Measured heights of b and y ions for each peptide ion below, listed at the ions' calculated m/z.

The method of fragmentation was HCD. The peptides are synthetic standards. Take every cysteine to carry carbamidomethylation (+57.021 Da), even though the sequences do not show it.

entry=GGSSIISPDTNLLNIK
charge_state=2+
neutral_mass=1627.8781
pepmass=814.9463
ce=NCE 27
m/z	abundance (%)	annotation
147.113	3.0	y1
202.082	3.0	b3
260.197	3.0	y2
289.114	9.0	b4
374.240	5.0	y3
402.198	28.0	b5
514.293	7.0	y9^2
515.282	9.0	b6
557.809	4.0	y10^2
600.408	2.0	y5
602.314	8.0	b7
714.451	2.0	y6
815.499	7.0	y7
930.525	3.0	y8
1027.578	78.0	y9
1114.610	100.0	y10
1227.694	62.0	y11
1340.778	3.0	y12
//

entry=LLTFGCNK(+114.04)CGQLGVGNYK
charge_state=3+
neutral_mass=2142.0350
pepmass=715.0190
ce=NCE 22
m/z	abundance (%)	annotation
147.113	2.0	y1
227.175	29.0	b2
310.176	2.0	y2
328.223	11.0	b3
424.219	1.0	y3
475.292	1.0	b4
481.241	12.0	y4
524.766	2.0	b8^2
532.313	1.0	b5
548.266	3.0	y10^2
580.309	5.0	y5
604.781	1.0	b9^2
633.292	1.0	b10^2
637.330	35.0	y6
669.335	3.0	y11^2
692.344	1.0	b6
697.321	8.0	b11^2
726.357	4.0	y12^2
750.414	17.0	y7
753.863	6.0	b12^2
782.374	2.0	b13^2
806.387	10.0	b7
834.883	36.0	y14^2
878.473	2.0	y8
908.417	36.0	y15^2
935.495	11.0	y9
958.941	100.0	y16^2
998.972	1.0	b17^2
1015.483	10.0	y17^2
1048.524	2.0	b8
1095.525	7.0	y10
//

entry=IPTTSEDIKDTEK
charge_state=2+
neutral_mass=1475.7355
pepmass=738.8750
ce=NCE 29
m/z	abundance (%)	annotation
147.113	2.0	y1
211.144	7.0	b2
312.192	3.0	b3
377.203	8.0	y3
492.230	3.0	y4
583.283	2.0	y10^2
620.325	3.0	y5
633.807	11.0	y11^2
682.333	100.0	y12^2
733.409	4.0	y6
848.436	3.0	y7
1064.511	10.0	y9
1100.547	3.0	b10
1165.558	12.0	y10
1266.606	15.0	y11
//

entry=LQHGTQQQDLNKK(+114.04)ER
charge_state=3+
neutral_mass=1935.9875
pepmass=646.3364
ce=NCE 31
m/z	abundance (%)	annotation
175.119	4.0	y1
242.150	15.0	b2
304.162	5.0	y2
379.209	17.0	b3
394.722	3.0	y5^2
397.201	4.0	b7^2
451.264	11.0	y6^2
518.744	3.0	b9^2
546.299	9.0	y3
636.836	4.0	y9^2
665.337	3.0	b6
674.394	5.0	y4
700.866	3.0	y10^2
751.390	9.0	y11^2
779.900	74.0	y12^2
788.437	11.0	y5
848.430	100.0	y13^2
901.521	7.0	y6
1016.548	8.0	y7
1036.481	5.0	b9
//

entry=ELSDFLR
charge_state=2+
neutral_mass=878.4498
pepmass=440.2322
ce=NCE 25
m/z	abundance (%)	annotation
175.119	19.0	y1
243.134	7.0	b2
288.203	25.0	y2
319.169	11.0	y5^2
375.711	2.0	y6^2
435.271	52.0	y3
550.298	32.0	y4
637.330	100.0	y5
750.414	3.0	y6
//

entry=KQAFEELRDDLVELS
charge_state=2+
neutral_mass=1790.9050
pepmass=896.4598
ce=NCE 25
m/z	abundance (%)	annotation
219.134	4.8	y2
616.799	4.8	b10^2
673.341	14.3	b11^2
722.875	38.1	b12^2
787.396	85.7	b13^2
843.938	100.0	b14^2
//

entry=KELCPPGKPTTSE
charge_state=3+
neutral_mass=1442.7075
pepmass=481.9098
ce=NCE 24
m/z	abundance (%)	annotation
148.060	94.0	y1
235.092	69.0	y2
258.145	5.0	b2
266.133	2.0	b4^2
314.660	2.0	b5^2
336.140	3.0	y3
371.229	12.0	b3
408.709	3.0	y8^2
457.235	25.0	y9^2
504.271	1.0	b9^2
531.260	100.0	b4
534.241	4.0	y5
554.795	8.0	b10^2
605.318	43.0	b11^2
628.312	15.0	b5
648.834	48.0	b12^2
719.357	9.0	y7
725.365	3.0	b6
782.387	3.0	b7
816.410	19.0	y8
910.482	3.0	b8
913.463	2.0	y9
//